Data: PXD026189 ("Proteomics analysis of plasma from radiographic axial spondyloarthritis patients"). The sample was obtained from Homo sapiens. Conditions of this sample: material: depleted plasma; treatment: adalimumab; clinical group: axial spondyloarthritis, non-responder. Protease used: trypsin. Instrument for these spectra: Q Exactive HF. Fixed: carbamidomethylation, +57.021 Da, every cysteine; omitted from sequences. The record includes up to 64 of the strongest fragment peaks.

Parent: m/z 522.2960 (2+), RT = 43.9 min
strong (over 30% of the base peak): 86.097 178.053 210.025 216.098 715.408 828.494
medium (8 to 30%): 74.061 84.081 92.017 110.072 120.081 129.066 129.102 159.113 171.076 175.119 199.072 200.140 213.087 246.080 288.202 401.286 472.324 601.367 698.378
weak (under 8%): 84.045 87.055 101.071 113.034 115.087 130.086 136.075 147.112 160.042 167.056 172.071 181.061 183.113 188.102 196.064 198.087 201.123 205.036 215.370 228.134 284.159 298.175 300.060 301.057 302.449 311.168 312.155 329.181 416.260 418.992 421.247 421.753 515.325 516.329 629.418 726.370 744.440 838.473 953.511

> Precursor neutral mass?
By the relation M = (m/z − 1.00728) × 2, M is 1042.577 Da.

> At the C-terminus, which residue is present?
Arginine (R)

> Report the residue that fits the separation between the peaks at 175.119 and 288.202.
The separation is 113.083, consistent with leucine or isoleucine (L/I) at residue mass 113.084.

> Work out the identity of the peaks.
175.119  y1
288.202  y2
401.286  y3
472.324  y4
601.367  y5
715.408  y6
828.494  y7
216.098  b2
329.181  b3
698.378  y6-NH3
198.087  b2-H2O
199.072  b2-NH3
311.168  b3-H2O
312.155  b3-NH3
74.061  a1
188.102  a2
200.140  internal NI-CO
228.134  internal NI
84.045  imm E-H2O
86.097  imm L/I
87.055  imm N

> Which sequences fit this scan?
TNINEALLR
Probability correct: 99%
Also possible: none

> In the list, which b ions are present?
b2 and b3.

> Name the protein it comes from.
Inter-alpha-trypsin inhibitor heavy chain H2 (ITIH2, P19823), residues 386 to 394.

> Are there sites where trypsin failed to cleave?
It has none.